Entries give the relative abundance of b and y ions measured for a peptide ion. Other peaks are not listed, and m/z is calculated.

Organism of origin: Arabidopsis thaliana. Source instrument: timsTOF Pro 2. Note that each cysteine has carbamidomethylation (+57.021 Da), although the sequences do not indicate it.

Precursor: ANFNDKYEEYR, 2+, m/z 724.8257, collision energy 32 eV
467.22: 500 = y3
596.27: 343 = y4
759.33: 999 = y5
887.43: 429 = y6
1002.45: 866 = y7
1111.47: 359 = b9
1116.50: 500 = y8
1263.56: 500 = y9

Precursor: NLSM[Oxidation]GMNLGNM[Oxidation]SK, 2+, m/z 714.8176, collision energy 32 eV
228.13: 580 = b2
315.17: 784 = b3
381.18: 999 = y3
462.20: 287 = b4
495.22: 293 = y4
519.22: 120 = b5
552.24: 772 = y5
650.26: 174 = b6
665.33: 497 = y6
764.31: 60 = b7
779.37: 814 = y7
877.39: 490 = b8
910.41: 598 = y8
934.41: 754 = b9
967.43: 730 = y9
1114.47: 610 = y10
1201.50: 185 = y11

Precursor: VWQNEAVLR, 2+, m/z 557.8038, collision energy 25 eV
286.15: 584 = b2
288.20: 999 = y2
387.27: 284 = y3
414.21: 930 = b3
528.26: 577 = b4
587.35: 807 = y5
701.39: 453 = y6
728.34: 807 = b6
829.45: 669 = y7

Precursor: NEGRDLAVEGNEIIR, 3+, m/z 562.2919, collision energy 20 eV
288.20: 804 = y2
401.29: 608 = y3
415.72: 742 = y7^2+
428.22: 999 = b8^2+
465.26: 793 = y8^2+
492.74: 592 = b9^2+
521.25: 659 = b10^2+
530.33: 273 = y4
557.32: 502 = y10^2+
572.24: 592 = b5
644.37: 569 = y5
685.33: 558 = b6
701.39: 380 = y6
721.39: 787 = y13^2+
756.36: 647 = b7
830.44: 391 = y7
855.43: 402 = b8
929.51: 781 = y8
984.47: 279 = b9
1000.54: 514 = y9

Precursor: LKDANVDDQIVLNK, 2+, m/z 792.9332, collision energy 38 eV
357.21: 999 = b3
374.24: 999 = y3
473.31: 569 = y4
641.36: 761 = b6
756.39: 661 = b7
829.48: 443 = y7
871.42: 728 = b8
944.50: 404 = y8
999.47: 192 = b9
1043.57: 86 = y9
1112.56: 357 = b10
1157.62: 265 = y10
1211.63: 503 = b11
1228.65: 370 = y11
1324.71: 483 = b12
1343.68: 331 = y12

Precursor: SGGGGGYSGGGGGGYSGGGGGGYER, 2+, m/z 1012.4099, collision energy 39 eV
536.21: 440 = b7
680.26: 195 = b9
809.35: 610 = y9
851.33: 737 = b12
1215.47: 500 = b16
1230.51: 999 = y14
1272.49: 533 = b17
1344.56: 982 = y16

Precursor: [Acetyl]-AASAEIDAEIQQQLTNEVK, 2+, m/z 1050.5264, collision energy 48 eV
343.16: 146 = b4
375.22: 449 = y3
472.20: 999 = b5
489.27: 373 = y4
585.29: 351 = b6
590.31: 799 = y5
700.31: 213 = b7
703.40: 426 = y6
771.35: 426 = b8
831.46: 262 = y7
900.39: 200 = b9
959.52: 466 = y8
1013.48: 329 = b10
1087.57: 413 = y9
1200.66: 284 = y10
1329.70: 355 = y11
1397.65: 391 = b13
1400.74: 484 = y12
1515.76: 213 = y13

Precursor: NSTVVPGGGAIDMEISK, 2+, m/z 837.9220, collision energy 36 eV
303.13: 320 = b3
402.20: 620 = b4
501.27: 999 = b5
722.34: 49 = y6
769.38: 295 = b9
835.42: 364 = y7
963.48: 300 = y9
1077.52: 241 = y11
1174.58: 359 = y12
1273.65: 280 = y13

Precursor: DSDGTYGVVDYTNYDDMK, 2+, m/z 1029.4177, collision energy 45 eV
508.21: 561 = y4
639.23: 999 = b6
696.25: 699 = b7
795.32: 516 = b8
886.36: 503 = y7
894.38: 640 = b9
1049.42: 646 = y8
1164.45: 450 = y9
1263.52: 450 = y10
1362.59: 470 = y11
1419.61: 398 = y12

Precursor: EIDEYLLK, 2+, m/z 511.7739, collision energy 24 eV
243.13: 331 = b2
260.20: 824 = y2
373.28: 766 = y3
536.34: 748 = y4
665.39: 999 = y5
780.41: 515 = y6
893.50: 300 = y7

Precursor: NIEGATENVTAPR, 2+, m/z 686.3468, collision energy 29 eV
343.21: 764 = y3
357.18: 662 = b3
414.20: 620 = b4
444.26: 596 = y4
485.24: 415 = b5
543.32: 999 = y5
586.28: 626 = b6
786.41: 379 = y7
887.46: 247 = y8
1015.52: 512 = y10
1100.52: 500 = b11
1144.56: 548 = y11

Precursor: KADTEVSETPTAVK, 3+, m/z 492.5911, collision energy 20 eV
418.27: 863 = y4
515.32: 999 = y5
545.26: 640 = b5
616.37: 970 = y6
644.33: 524 = b6
745.41: 330 = y7
832.44: 659 = y8
961.45: 902 = b9

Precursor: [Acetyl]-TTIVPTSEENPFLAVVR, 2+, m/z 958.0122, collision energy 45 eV
245.11: 41 = b2
358.20: 474 = b3
373.26: 525 = y3
444.29: 566 = y4
457.27: 681 = b4
557.38: 253 = y5
801.50: 391 = y7
915.54: 322 = y8
1044.58: 101 = y9
1173.63: 391 = y10
1260.66: 120 = y11
1361.71: 92 = y12
1458.76: 999 = y13
1557.83: 134 = y14

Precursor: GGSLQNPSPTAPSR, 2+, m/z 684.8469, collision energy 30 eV
359.20: 719 = y3
430.24: 491 = y4
443.22: 845 = b5
531.29: 377 = y5
557.27: 714 = b6
628.34: 542 = y6
654.32: 531 = b7
715.37: 577 = y7
741.35: 559 = b8
812.43: 999 = y8
926.47: 445 = y9
1054.53: 148 = y10